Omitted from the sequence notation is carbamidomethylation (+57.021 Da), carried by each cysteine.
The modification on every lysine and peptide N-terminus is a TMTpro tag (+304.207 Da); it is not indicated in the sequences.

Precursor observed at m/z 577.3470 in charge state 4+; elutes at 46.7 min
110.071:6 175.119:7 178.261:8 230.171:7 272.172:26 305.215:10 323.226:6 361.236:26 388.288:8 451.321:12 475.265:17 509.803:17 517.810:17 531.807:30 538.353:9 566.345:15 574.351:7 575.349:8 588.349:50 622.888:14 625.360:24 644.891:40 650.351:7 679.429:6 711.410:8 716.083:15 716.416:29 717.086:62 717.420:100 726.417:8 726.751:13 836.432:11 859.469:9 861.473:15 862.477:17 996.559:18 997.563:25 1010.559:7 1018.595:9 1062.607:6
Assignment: RAGVTCIILPAENRK (90%)
Modifications: only the fixed ones | Chemical formula: C88[13C]14H178N26[15N]4O27S | Calculated monoisotopic mass: 2305.3550 Da | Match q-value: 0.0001
Peak assignments:
ion	m/z
y1	451.321
y3^2	361.236
y6	1018.595
y6^2	509.803
y7^2	566.345
y8^2	622.888
y9^2	679.429
b6^2	475.265
b7	1062.607
b7^2	531.807
b8^2	588.349
b9^2	644.891
cleaved tag	305.215

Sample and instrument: This one is from Mus musculus. Conditions of this sample: material: heart. Enzyme: trypsin. Fragmentation was carried out by HCD, with Orbitrap Fusion Lumos as the instrument.